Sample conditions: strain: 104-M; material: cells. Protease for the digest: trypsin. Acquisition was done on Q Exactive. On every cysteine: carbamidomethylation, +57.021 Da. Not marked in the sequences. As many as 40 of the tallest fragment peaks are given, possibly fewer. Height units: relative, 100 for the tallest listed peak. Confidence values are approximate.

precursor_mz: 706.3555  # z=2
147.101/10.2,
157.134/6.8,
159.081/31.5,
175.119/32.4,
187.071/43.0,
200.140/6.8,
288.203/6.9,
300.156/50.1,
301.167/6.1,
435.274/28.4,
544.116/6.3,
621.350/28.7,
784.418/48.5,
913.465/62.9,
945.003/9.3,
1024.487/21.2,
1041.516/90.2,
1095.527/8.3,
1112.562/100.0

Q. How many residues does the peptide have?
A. Its length is 11 residues.

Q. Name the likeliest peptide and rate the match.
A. {"DALAQEYWFLR": "99%"}

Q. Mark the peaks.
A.
175.119,y1
288.203,y2
435.274,y3
621.350,y4
784.418,y5
913.465,y6
1041.516,y7
1112.562,y8
187.071,b2
300.156,b3
1024.487,y7-NH3
1095.527,y8-NH3

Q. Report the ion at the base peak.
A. The ion y8 gives the peak at m/z 1112.562; it corresponds to the last 8 residues (AQEYWFLR), charge 1+.

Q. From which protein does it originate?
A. Bifunctional glutamine synthetase adenylyltransferase/adenylyl-removing enzyme (glnE, Q57EC6), residues 285 to 295.

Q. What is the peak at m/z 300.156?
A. The peak at m/z 300.156 comes from b3, that is, the first 3 residues (DAL), charge 1+.